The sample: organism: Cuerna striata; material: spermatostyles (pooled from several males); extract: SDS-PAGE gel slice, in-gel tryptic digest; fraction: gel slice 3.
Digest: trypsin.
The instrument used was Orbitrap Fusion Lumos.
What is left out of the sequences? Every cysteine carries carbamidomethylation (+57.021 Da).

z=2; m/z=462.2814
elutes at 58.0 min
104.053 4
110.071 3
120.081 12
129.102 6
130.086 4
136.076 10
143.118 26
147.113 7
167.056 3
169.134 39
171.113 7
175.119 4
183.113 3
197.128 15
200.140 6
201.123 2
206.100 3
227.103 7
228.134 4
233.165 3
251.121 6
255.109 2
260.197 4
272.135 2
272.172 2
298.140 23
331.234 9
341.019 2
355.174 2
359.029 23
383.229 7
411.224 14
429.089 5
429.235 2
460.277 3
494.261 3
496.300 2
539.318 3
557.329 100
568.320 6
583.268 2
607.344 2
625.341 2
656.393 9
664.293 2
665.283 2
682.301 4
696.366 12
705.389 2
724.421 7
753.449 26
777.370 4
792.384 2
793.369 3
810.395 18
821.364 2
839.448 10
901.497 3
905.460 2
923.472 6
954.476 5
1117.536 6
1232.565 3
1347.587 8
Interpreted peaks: 147.113 y1 +K; 260.197 y2 +L; 331.234 y3 +A; 460.277 y4 +E; 557.329 y5 +P; 656.393 y6 +V; 753.449 y7 +P; 171.113 b2 +AV; 129.102 y1-H2O; 130.086 y1-NH3; 539.318 y5-H2O; 143.118 a2; 298.140 internal-PEA; 411.224 internal-PEAL; 494.261 internal-PVPEA; 607.344 internal-PVPEAL
Proposed peptide: AVPVPEALK
P(correct): 99%
PTMs: none | Calculated monoisotopic mass: 922.5488 Da | Bonds covered: 7 of 8 | Protein: Malate dehydrogenase (g.25385, A0A1B6GDQ8) | Neutral mass: 922.548 Da